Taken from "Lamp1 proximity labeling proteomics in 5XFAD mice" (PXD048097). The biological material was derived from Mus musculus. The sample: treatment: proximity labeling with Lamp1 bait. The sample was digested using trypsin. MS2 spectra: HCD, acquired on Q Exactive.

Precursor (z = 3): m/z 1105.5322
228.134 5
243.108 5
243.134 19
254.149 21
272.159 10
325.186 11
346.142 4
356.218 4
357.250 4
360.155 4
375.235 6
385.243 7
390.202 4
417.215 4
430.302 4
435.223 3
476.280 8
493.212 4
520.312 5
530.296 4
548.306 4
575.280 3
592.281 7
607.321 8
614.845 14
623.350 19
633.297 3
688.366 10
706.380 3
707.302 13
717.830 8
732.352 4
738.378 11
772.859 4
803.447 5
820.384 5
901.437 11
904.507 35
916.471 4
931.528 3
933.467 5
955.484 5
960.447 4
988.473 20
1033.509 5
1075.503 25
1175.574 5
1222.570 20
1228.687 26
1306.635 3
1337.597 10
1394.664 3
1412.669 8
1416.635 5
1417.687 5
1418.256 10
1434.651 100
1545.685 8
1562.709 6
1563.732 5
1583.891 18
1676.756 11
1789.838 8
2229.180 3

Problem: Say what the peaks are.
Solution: 228.134 = int LN | 243.108 = int NQ | 254.149 = b(3)-H2O | 272.159 = b(3) | 346.142 = int PTM(+15.99) | 357.250 = a(4) | 360.155 = int PDF | 375.235 = y(3) | 385.243 = b(4) | 435.223 = int LYGT | 476.280 = y(4) | 493.212 = int PTM(+15.99)F | 520.312 = a(5) | 530.296 = b(5)-H2O | 548.306 = b(5) | 592.281 = int PTM(+15.99)FV | 623.350 = y(5) | 688.366 = b(7)-H2O | 706.380 = b(7) | 707.302 = int PTM(+15.99)FVD | 717.830 = y(12)²⁺ | 738.378 = y(6) | 772.859 = y(13)-H2O²⁺ | 901.437 = y(7) | 988.473 = y(8) | 1033.509 = b(10)-H2O | 1075.503 = y(9) | 1222.570 = y(10) | 1337.597 = y(11) | 1394.664 = b(13)-H2O | 1412.669 = b(13) | 1416.635 = y(12)-H2O | 1434.651 = y(12) | 1545.685 = y(13)-NH3 | 1562.709 = y(13) | 1676.756 = y(14) | 1789.838 = y(15)

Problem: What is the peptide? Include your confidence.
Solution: GTLLYGTPTM(+15.99)FVDILNQPDFSSYDFTSIR (prob. 0.99)